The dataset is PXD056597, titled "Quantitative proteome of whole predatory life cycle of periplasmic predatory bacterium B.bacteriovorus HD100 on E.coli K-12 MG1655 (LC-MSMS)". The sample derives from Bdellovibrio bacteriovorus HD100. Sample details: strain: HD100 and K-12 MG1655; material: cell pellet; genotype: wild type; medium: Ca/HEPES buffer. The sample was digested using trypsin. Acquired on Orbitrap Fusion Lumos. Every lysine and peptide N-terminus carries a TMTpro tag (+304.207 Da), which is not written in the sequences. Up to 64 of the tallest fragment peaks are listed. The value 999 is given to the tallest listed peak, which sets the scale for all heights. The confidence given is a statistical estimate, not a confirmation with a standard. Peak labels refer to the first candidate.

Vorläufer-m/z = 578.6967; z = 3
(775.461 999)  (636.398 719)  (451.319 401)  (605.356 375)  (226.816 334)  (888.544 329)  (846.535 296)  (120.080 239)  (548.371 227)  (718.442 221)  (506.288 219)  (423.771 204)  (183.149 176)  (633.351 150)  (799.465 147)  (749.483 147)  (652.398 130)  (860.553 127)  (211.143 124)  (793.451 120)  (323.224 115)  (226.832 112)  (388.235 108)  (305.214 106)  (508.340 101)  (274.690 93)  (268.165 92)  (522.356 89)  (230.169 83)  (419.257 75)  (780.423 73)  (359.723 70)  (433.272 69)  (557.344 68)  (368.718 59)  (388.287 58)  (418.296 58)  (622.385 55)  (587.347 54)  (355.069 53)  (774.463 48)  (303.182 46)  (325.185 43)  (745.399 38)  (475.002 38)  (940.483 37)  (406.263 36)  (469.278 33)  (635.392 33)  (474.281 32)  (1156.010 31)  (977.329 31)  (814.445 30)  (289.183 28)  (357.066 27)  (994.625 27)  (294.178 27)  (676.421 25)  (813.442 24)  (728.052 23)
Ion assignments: 451.319 y(1), 522.356 y(2), 636.398 y(4), 749.483 y(5), 846.535 y(6), 423.771 y(6)^2, 419.257 b(1), 506.288 b(2), 605.356 b(3), 718.442 b(4), 775.461 b(5), 888.544 b(6), 587.347 b(3)-H2O, 860.553 a(6), 183.149 LP-CO internal, 211.143 LP internal, 268.165 GLP internal, 325.185 PLGG internal, 305.214 tag ion
Best match: NSVLGLPLGGAK (99%)
Mods: only the fixed ones
Molecular formula: C66[13C]14H138N16[15N]4O21
Monoisotopic mass: 1733.0697 Da
Precursor error: -0.8 ppm
Intensity explained: 60%
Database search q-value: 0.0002
Source protein: Glutamate dehydrogenase (Bd0717, Q6MPX2)
Observed mass: 1733.068 Da